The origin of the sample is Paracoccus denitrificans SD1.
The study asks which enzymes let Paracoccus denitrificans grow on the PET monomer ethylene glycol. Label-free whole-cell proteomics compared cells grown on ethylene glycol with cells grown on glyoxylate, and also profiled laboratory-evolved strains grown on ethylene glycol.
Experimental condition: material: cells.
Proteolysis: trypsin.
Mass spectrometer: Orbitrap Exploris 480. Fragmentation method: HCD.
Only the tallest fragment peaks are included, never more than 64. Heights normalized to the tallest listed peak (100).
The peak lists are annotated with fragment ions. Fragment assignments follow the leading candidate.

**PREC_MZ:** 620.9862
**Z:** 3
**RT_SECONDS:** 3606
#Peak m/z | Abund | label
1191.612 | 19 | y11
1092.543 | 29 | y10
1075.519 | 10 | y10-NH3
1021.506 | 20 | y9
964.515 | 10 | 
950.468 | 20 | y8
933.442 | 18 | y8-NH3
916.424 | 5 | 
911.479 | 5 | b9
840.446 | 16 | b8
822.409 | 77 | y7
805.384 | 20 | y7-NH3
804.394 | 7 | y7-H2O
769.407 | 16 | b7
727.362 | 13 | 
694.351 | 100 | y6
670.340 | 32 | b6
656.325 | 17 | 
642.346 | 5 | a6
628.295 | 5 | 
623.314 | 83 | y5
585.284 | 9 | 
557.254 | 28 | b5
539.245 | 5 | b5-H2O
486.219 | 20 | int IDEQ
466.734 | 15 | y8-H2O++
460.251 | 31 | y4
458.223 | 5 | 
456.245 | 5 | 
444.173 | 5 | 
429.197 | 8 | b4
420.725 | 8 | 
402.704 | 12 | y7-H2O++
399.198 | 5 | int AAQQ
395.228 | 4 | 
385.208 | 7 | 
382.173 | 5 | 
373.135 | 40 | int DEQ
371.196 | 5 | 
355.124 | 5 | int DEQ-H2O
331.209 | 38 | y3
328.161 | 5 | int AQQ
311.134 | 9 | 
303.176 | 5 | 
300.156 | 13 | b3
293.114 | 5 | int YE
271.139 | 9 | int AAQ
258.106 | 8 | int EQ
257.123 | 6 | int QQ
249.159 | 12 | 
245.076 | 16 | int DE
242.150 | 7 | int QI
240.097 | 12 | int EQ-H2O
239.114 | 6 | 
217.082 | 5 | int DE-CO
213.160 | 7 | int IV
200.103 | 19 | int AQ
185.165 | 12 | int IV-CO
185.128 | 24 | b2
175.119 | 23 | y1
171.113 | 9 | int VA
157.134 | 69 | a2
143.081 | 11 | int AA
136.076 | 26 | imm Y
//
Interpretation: AIDEQIVAAQQAYEGVR - 0.99
Modifications: none | Chemical formula: C80H129N23O28 | Mass error: -0.5 ppm | Bonds covered: 14 of 16 | Taxon: Paracoccus denitrificans | Residues whose order the peaks leave open: A1-I2, G15-V16